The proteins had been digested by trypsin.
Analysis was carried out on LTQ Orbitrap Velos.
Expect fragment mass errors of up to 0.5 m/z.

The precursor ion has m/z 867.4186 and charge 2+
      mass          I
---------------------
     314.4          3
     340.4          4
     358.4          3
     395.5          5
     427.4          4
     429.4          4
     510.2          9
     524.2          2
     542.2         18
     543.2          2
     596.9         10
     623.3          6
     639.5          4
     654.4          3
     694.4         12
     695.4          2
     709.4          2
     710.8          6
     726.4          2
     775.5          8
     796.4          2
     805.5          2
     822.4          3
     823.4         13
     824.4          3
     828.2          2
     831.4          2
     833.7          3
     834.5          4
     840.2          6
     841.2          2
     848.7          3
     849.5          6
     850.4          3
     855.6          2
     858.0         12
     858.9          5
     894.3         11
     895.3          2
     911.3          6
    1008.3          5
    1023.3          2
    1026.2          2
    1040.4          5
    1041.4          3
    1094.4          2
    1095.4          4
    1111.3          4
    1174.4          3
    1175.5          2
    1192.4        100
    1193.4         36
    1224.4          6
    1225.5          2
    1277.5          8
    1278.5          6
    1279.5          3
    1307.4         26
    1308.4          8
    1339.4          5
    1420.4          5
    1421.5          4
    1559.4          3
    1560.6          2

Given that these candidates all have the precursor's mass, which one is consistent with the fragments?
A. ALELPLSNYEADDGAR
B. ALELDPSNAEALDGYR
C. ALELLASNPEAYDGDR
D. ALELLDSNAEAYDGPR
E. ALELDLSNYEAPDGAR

Best fit: B
Matched b and y ions by option: 9 for A, 27 for B, 8 for C, 8 for D and 11 for E.

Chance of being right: 0.99
Annotation: 1192.4 y11; 1193.4 y11 M+1; 1307.4 y12; 542.2 b5; 823.4 y7; 694.4 y6; 858.0 parent-H2O++; 894.3 y8; 596.9 y11++; 510.2 y4; 1308.4 y12 M+1; 775.5 y14++; 911.3 b9; 710.8 y13++; 1224.4 b12; 840.2 b8; 623.3 y5; 1040.4 b10; 1008.3 y9; 1339.4 b13; 1420.4 y13; 1095.4 y10; 1421.5 y13 M+1; 1111.3 b11; 1559.4 b15; 654.4 y12++; 1174.4 y11-H2O; 824.4 y7 M+1; 1041.4 b10 M+1; 822.4 b8-H2O; 524.2 b5-H2O; 1225.5 b12 M+1; 543.2 b5 M+1; 1560.6 b15 M+1; 895.3 y8 M+1; 695.4 y6 M+1; 1094.4 b11-NH3; 1023.3 b10-NH3; 726.4 b7; 841.2 b8 M+1